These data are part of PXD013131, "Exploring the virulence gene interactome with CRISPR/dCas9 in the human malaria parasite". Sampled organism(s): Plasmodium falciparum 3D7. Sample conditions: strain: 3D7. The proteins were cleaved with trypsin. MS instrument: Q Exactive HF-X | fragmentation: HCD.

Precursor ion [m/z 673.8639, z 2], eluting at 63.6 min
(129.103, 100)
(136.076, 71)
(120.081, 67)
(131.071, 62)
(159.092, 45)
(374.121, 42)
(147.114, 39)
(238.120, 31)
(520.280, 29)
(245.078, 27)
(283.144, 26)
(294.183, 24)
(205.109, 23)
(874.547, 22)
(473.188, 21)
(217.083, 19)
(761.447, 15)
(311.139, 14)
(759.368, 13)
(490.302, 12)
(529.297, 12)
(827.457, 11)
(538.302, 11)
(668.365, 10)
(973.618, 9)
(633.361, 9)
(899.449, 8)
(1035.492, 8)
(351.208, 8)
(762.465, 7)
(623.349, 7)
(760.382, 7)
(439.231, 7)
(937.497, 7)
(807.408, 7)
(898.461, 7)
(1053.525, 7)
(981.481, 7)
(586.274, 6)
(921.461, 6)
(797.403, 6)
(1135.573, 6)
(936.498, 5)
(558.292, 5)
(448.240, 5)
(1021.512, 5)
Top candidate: DEEVIKLPEFK (confidence 0.99)
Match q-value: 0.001
Precursor neutral mass: 1345.713 Da
Peptide ends: one end was not made by the enzyme
Assignments:
  147.114 y1
  294.183 y2
  520.280 y4
  633.361 y5
  874.547 y7
  973.618 y8
  245.078 b2
  374.121 b3
  473.188 b4
  586.274 b5
  827.457 b7
  129.103 y1-H2O
  217.083 a2
  120.081 immonium F